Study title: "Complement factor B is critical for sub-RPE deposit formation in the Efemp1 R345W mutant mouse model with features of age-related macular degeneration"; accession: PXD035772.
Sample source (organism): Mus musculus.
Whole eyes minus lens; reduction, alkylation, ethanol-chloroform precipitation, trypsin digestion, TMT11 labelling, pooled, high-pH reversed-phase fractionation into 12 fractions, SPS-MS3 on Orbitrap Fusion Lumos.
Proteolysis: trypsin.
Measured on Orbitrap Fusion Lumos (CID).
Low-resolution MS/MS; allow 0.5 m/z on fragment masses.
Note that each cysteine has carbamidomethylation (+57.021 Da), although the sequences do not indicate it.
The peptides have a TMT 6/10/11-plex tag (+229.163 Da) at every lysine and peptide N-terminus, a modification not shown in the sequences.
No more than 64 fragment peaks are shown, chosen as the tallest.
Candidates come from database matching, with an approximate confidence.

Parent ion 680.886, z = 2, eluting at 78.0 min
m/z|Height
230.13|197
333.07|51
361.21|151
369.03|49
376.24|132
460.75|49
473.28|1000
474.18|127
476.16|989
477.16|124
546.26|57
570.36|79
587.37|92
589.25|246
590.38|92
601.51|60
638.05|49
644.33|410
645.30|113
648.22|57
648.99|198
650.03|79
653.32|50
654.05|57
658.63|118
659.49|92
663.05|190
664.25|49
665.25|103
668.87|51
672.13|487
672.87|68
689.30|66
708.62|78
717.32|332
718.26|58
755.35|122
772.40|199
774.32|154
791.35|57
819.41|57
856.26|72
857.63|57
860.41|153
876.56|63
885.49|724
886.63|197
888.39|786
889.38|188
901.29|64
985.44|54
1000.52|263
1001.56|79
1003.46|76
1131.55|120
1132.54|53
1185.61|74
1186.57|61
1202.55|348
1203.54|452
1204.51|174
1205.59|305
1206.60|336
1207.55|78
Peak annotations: a1 (333.07), b1 (361.21), y1 (376.24), y2 (473.28), y2 13C (474.18), b2 (476.16), b2 13C (477.16), y3-17 (570.36), y3 (587.37), b3 (589.25), b3 13C (590.38), y4 (644.33), y4 13C (645.30), prec-18^2 (672.13), a4 (689.30), b4 (717.32), b4 13C (718.26), y5-17 (755.35), y5 (772.40), b5 (774.32), a6 (860.41), y6 (885.49), y6 13C (886.63), b6 (888.39), b6 13C (889.38), b7 (985.44), y7 (1000.52), y7 13C (1001.56)
Peptide: MDLQGNPK (confident)
Molecular formula: C53[13C]8H103N13[15N]2O17S
Backbone bonds with an ion: 7 of 7
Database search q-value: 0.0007
Protein: Myosin-binding protein H-like (Mybphl, Q5FW53)
Organism: Mus musculus
Order not fixed by the main ion series: none